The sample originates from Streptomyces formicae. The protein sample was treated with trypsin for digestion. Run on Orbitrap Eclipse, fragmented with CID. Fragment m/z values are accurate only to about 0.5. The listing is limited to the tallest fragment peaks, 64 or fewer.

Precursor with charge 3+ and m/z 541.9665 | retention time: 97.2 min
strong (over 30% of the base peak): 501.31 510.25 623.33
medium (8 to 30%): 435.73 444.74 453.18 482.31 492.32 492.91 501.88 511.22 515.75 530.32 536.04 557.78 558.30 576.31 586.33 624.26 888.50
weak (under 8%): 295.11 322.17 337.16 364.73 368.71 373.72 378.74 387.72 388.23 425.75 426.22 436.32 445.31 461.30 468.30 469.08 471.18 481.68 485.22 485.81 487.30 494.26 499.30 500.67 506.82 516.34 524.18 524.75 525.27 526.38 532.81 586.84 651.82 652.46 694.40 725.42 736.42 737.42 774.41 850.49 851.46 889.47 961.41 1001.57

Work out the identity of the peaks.
322.17 y2; 453.18 y3; 510.25 y4; 623.33 y5; 736.42 y6; 850.49 y7; 425.75 y7²⁺; 524.75 y9²⁺; 461.30 b2; 576.31 b3; 774.41 b5; 888.50 b6; 444.74 b6²⁺; 1001.57 b7; 501.31 b7²⁺; 557.78 b8²⁺; 586.33 b9²⁺; 651.82 b10²⁺; 725.42 b11²⁺; 515.75 y9-H2O²⁺; 435.73 b6-H2O²⁺; 492.32 b7-H2O²⁺ or y4-H2O; 536.04 precursor-H2O³⁺; 511.22 y4+i; 624.26 y5+i; 737.42 y6+i; 851.46 y7+i; 889.47 b6+i

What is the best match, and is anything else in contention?
[+304.2071]-GVDPTNLLGMFR
Est. probability: 99%
Lower-ranked matches: none in contention

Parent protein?
Pyruvate dehydrogenase (Acetyl-transferring) E1 component subunit alpha (pdhA, A0ABY3WCA3), residues 143 to 154 (not unique: other genes encoding it, 1).